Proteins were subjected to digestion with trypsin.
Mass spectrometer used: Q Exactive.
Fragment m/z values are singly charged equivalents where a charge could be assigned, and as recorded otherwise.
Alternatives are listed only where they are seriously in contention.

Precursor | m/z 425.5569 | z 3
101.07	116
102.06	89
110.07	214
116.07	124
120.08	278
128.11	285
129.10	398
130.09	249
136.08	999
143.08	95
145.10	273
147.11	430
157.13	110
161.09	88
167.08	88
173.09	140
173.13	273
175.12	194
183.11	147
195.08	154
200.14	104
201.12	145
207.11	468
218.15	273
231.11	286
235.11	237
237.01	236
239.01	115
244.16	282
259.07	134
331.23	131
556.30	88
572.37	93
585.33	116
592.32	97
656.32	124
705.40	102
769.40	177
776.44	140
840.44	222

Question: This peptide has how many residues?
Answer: 11 residues.

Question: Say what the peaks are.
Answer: 136.08: immonium Y | 147.11: y1+ | 129.10: y1-H2O+ | 244.16: y2+ | 173.13: a2+ | 130.09: y1-NH3+ | 840.44: y7+ | 110.07: immonium H | 769.40: y6+ | 183.11: b2-H2O+ | 201.12: b2+ | 776.44: y7-CH4SO+ | 656.32: y5+ | 101.07: immonium Q | 705.40: y6-CH4SO+ | 592.32: y5-CH4SO+

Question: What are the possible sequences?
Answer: VTAYALM(ox)QHPK (confidence 0.99)

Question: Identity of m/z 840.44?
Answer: Assignment for m/z 840.44: y7+, i.e. the last 7 residues (ALMQHPK), charge 1+.

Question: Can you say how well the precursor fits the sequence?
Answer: Computed m/z 425.5569, giving 0.0 ppm error.